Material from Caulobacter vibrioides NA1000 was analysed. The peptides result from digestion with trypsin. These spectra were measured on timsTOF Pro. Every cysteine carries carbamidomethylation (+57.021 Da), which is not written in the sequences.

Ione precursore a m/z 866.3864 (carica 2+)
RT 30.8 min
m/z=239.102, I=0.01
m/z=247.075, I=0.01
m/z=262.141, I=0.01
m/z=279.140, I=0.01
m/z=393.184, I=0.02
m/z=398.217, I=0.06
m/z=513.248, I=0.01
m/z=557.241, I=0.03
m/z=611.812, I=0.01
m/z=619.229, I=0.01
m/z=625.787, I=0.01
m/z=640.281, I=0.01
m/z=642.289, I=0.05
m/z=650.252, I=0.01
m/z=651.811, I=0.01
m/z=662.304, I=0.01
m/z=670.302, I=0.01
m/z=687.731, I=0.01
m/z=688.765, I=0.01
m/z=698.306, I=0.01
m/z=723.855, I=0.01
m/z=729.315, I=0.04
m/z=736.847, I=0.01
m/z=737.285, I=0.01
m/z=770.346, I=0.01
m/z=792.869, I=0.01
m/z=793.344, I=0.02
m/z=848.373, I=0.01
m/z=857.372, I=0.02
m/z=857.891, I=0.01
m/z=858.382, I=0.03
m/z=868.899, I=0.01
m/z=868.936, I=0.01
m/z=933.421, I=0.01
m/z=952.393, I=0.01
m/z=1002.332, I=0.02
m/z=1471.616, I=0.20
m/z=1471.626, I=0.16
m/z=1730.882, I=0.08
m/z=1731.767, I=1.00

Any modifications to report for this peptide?
The answer is no.

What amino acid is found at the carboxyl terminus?
Lysine (K)

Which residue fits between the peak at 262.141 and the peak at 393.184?
Observed 131.043, residue mass 131.040, matched to methionine (M).

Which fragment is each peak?
y2 = 262.141 | y3 = 393.184 | y6 = 698.306 | y13 = 1471.616 | y14 2+ = 792.869 | b3 = 398.217 | b4 = 513.248 | b5 = 642.289 | b6 = 729.315 | b8 = 933.421 | b12 2+ = 670.302 | b14 2+ = 793.344 | b7-H2O = 858.382 | p-H2O 2+ = 857.372 | p-NH3 2+ = 857.891 | p = 1731.767

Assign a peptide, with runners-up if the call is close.
FIHDESFGTAAYMDK (prob. 99%)

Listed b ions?
b3, b4, b5, b6, b8, b12 and b14.

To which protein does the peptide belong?
Ribosome-binding factor A (rbfA, B8GWZ3), residues 111 to 125.

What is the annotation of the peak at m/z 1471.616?
Identity of m/z 1471.616: y13 - the last 13 residues (HDESFGTAAYMDK), charge 1+.